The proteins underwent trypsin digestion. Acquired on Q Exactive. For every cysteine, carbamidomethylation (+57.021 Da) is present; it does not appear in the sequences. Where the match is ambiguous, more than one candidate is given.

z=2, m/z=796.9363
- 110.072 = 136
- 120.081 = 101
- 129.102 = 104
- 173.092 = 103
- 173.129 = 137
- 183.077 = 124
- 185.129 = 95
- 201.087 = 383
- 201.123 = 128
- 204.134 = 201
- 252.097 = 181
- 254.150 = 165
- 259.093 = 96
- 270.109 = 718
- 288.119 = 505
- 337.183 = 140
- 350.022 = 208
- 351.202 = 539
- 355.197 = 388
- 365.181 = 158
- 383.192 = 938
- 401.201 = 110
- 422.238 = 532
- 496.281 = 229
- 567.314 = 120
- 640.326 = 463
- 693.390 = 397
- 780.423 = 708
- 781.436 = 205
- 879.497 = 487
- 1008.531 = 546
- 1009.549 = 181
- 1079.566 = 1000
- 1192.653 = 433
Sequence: EASILAEVSGTIAFGK (99%)
Precursor mass error: +7.7 ppm
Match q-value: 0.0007
Observed mass: 1591.858 Da
Order taken from the database: E1-A2, G10-I12, G15-K16
What each peak is: y11 = 1079.57; b4-H2O = 383.19; b3-H2O = 270.11; y8 = 780.42; y10 = 1008.53; y3 = 351.20; y4 = 422.24; b3 = 288.12; y9 = 879.50; y12 = 1192.65; y7 = 693.39; b2 = 201.09; b5-H2O = 496.28; y2 = 204.13; SI-CO internal = 173.13; SI internal = 201.12; b2-H2O = 183.08; b6-H2O = 567.31; b4 = 401.20; y1-H2O = 129.10; a2 = 173.09; imm(F) = 120.08; LA internal = 185.13